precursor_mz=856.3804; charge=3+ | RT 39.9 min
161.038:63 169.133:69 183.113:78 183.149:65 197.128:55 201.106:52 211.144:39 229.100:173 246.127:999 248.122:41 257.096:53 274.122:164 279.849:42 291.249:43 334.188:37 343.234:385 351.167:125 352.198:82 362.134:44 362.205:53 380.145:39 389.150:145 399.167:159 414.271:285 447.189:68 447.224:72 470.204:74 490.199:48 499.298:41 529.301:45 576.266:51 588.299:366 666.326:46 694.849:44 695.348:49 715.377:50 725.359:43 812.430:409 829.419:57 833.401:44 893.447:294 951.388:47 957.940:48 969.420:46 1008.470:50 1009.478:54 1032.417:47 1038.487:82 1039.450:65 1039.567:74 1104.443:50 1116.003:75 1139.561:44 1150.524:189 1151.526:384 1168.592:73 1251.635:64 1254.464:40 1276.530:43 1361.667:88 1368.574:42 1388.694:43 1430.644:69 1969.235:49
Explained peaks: 343.234 = y3 | 414.271 = y4 | 529.301 = y5 | 715.377 = y6 | 812.430 = y7 | 1039.567 = y10 | 1168.592 = y11 | 957.940 = y17(2+) | 274.122 = b2 | 389.150 = b3 | 490.199 = b4 | 1251.635 = y12-CH4SO | 1388.694 = y13-CH4SO | 246.127 = a2 | 169.133 = int(PV-CO) | 183.149 = int(IP-CO) | 197.128 = int(PV) | 211.144 = int(IP) | 362.134 = int(DTY-H2O) | 380.145 = int(DTY) | 399.167 = int(PWD) | 470.204 = int(PWDA) | 666.326 = int(PWDAPV)
Peptide candidates:
1) C[Carbamidomethyl]LDTYADFEHM[Oxidation]EGGIPWDAPVK 0.99
Bonds covered: 11 of 21 | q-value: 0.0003 | Source protein: Chitinase ChiA (chiA, A5FB63) | Order not fixed by the main ion series: C1-L2, A6-M11, G13-I15, P20-K22

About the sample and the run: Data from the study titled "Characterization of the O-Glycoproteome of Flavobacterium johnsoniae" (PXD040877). The sample under study is from Flavobacterium johnsoniae UW101. Conditions of this sample: strain: UW101; extract: SDS-PAGE gel bands, trypsin digest. Enzyme used for proteolysis: trypsin. Acquisition was done on Orbitrap Fusion Lumos.